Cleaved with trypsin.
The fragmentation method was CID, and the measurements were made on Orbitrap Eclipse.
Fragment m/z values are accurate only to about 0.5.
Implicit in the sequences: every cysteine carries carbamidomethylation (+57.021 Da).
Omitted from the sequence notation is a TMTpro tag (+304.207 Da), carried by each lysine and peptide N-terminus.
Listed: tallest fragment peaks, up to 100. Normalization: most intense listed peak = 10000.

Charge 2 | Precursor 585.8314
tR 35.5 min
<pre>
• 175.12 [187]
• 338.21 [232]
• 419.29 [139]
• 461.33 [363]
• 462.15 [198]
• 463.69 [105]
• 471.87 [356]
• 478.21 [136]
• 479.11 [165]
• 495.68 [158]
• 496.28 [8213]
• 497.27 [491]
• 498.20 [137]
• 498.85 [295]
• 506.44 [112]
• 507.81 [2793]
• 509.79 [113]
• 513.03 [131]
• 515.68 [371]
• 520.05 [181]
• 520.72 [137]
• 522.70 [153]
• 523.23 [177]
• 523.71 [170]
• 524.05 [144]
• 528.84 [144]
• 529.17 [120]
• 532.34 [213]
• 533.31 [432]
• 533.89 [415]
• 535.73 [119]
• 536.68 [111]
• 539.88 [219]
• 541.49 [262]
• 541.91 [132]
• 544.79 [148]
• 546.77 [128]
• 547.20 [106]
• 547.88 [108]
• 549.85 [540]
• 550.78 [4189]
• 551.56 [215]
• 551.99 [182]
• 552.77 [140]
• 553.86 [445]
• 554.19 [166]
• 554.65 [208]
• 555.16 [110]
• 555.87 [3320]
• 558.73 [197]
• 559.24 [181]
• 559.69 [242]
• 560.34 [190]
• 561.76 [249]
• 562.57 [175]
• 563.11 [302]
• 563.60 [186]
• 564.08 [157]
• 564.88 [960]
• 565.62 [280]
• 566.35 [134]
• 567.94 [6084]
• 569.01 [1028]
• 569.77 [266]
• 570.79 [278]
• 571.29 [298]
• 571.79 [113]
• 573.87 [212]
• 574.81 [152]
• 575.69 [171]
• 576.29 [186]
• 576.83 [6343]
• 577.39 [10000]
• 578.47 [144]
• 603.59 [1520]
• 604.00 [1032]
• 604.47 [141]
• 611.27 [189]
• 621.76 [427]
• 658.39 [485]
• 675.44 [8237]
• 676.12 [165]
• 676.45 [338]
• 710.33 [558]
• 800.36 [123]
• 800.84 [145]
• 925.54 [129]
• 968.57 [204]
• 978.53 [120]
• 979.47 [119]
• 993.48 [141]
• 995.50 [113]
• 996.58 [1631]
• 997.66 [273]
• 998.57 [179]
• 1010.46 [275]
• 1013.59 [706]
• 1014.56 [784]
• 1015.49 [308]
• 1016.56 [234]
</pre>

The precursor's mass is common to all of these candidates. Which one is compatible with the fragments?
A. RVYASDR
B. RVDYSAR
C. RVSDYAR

(B)

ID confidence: 0.98
Identified fragments: y4 (496.28); y6 (710.33); b1 (461.33); b3 (675.44); b6 (996.58); b3-NH3 (658.39); a2 (532.34); a6 (968.57); precursor-H2O++ (576.83); y4 isotope (497.27); b6 isotope (997.66)